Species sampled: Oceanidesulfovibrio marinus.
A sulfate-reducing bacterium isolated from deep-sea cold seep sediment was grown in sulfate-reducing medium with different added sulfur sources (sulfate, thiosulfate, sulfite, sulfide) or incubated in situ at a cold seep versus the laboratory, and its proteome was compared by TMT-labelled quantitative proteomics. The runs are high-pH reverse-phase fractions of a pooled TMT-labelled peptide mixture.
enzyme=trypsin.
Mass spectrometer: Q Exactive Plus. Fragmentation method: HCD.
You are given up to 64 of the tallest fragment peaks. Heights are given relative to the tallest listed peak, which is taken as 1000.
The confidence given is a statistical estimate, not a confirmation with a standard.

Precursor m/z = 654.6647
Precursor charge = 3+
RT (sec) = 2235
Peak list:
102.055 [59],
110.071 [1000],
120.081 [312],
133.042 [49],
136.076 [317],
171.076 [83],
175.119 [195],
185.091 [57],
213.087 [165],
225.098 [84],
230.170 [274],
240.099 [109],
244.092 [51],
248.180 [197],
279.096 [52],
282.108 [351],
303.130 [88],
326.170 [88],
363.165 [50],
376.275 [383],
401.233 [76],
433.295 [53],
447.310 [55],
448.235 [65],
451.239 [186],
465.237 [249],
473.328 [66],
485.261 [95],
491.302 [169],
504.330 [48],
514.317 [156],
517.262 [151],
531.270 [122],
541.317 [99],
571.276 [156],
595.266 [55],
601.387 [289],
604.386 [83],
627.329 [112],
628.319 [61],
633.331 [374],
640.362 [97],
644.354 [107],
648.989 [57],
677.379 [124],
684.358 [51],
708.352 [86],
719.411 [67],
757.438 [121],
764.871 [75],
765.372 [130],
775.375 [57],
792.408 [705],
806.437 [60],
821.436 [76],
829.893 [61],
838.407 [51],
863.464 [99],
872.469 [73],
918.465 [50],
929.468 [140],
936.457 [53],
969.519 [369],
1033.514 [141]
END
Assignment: (tmt)-GNIYDHPDLLM(ox)LC(cam)R
Confidence: 99%
Modifications: a TMT 6/10/11-plex tag on the N-terminus, oxidation on M11 and carbamidomethylation on C13 | Formula: C82[13C]4H137N22[15N]O25S2 | Mass error: +1.1 ppm | Share of listed intensity explained: 63% | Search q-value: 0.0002 | Observed mass: 1960.972 Da | Residues the ladder does not order: L12-C13
What each peak is:
  110.071 immonium H
  792.408 b5
  633.331 precursor-CH4SO^3
  969.519 y8-CH4SO
  136.076 immonium Y
  230.170 whole tag
  465.237 b6^2
  175.119 y1
  213.087 int. PD
  514.317 b3
  571.276 b8^2
  517.262 y8^2
  1033.514 y8
  929.468 b6
  677.379 b4
  531.270 y4-CH4SO
  757.438 y6-CH4SO
  644.354 y5-CH4SO
  485.261 y8-CH4SO^2
  326.170 int. PDL
  708.352 y5
  821.436 y6
  401.233 b2
  872.469 y7-CH4SO
  448.235 y3
  829.893 y13-NH3^2
  648.989 precursor-NH3^3
  185.091 int. PD-CO
  775.375 b5-NH3
  595.266 y4
  936.457 y7
  279.096 int. YD
  838.407 y13^2
  684.358 b10^2
  133.042 immonium C(cam)